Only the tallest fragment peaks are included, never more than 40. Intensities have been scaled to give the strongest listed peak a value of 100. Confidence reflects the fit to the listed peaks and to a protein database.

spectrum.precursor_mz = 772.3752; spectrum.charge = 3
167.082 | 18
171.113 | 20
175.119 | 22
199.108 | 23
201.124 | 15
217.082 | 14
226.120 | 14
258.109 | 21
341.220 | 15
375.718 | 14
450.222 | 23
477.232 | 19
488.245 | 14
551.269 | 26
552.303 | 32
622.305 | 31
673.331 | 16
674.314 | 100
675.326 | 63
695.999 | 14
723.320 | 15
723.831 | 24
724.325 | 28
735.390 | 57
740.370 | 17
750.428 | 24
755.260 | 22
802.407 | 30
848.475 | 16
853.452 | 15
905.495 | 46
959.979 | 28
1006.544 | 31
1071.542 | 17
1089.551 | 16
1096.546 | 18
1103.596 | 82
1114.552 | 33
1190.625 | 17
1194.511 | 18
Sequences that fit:
#1 RKVT[+79.9663]AEADSSSPTGILATSESK 65%
#2 RKVTAEADS[+79.9663]SSPTGILATSESK 15%
#3 RKVTAEADSSS[+79.9663]PTGILATSESK 5%
#4 RKVTAEADSS[+79.9663]SPTGILATSESK 5%
Peak annotations, taking the likeliest candidate:
167.082 | 18 = ?
171.113 | 20 = int GI
175.119 | 22 = ?
199.108 | 23 = int PT
201.124 | 15 = ?
217.082 | 14 = int SE
226.120 | 14 = ?
258.109 | 21 = ?
341.220 | 15 = ?
375.718 | 14 = ?
450.222 | 23 = y4
477.232 | 19 = ?
488.245 | 14 = ?
551.269 | 26 = y5
552.303 | 32 = y11^2
622.305 | 31 = y6
673.331 | 16 = ?
674.314 | 100 = ?
675.326 | 63 = ?
695.999 | 14 = ?
723.320 | 15 = ?
723.831 | 24 = ?
724.325 | 28 = ?
735.390 | 57 = y7
740.370 | 17 = y15^2
750.428 | 24 = ?
755.260 | 22 = ?
802.407 | 30 = ?
848.475 | 16 = y8
853.452 | 15 = b8-H3PO4
905.495 | 46 = y9
959.979 | 28 = ?
1006.544 | 31 = y10
1071.542 | 17 = ?
1089.551 | 16 = ?
1096.546 | 18 = ?
1103.596 | 82 = y11
1114.552 | 33 = b11-H3PO4
1190.625 | 17 = y12
1194.511 | 18 = b11-H2O

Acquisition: The study's record names Saccharomyces cerevisiae and Homo sapiens. Recorded for this sample: extract: phosphopeptides (Fe(III)-IMAC enrichment). Instrument of acquisition: Orbitrap Fusion Lumos.